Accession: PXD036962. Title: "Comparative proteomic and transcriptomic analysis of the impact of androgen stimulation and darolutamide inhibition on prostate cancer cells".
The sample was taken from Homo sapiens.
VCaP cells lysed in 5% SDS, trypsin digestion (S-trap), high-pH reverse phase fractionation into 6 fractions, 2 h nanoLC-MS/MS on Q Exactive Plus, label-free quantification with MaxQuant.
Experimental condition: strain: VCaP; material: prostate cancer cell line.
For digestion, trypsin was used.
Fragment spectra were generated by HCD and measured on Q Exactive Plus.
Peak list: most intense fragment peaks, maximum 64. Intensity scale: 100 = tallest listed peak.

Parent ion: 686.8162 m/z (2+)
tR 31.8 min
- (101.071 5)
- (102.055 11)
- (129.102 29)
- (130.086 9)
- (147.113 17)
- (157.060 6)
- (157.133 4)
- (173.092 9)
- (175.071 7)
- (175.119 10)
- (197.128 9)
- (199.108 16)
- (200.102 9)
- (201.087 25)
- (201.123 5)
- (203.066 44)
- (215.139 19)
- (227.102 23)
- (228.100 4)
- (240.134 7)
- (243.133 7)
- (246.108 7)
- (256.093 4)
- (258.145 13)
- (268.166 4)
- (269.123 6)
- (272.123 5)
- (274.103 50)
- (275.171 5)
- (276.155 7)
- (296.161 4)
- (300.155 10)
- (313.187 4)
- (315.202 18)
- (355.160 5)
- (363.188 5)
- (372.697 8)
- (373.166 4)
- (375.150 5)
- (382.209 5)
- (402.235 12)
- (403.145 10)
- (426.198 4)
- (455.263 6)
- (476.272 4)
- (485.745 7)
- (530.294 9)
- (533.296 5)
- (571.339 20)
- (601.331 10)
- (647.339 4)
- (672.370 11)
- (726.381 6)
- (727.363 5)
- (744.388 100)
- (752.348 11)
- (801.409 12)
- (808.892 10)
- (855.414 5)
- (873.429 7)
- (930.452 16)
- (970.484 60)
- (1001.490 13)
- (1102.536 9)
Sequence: SDAEPEPGNLSEK
Match confidence: 99%
Precursor mass error: +1.8 ppm
Matched intensity: 64%
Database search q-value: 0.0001
Organism: Homo sapiens
Peak assignments: y_7 744.39; y_9 970.48; b_3 274.10; b_2 203.07; y_1-H2O 129.10; internal AE 201.09; internal EP 227.10; y_1 147.11; internal EP-CO 199.11; y_2-H2O 258.15; imm E 102.06; b_4 403.15; internal AE-CO 173.09; y_1-NH3 130.09; y_7 2+ 372.70; y_9 2+ 485.75; y_2 276.16; a_2 175.07; a_3 246.11; y_8 873.43; internal PGN 269.12; y_7-H2O 726.38; internal PGNL 382.21; y_7-NH3 727.36; y_8-H2O 855.41; internal LS 201.12; y_3 363.19; a_4 375.15; y_4 476.27; y_6 647.34; b_3-H2O 256.09
Probably co-isolated: GDVTAEEAAGASPAK, 2+, precursor 687.33. Ions: b_3 272.12; y_3 315.20; y_4 402.24; y_6 530.29; y_7 601.33; y_8 672.37; y_9 801.41; y_10 930.45; y_11 1001.49; y_12 1102.54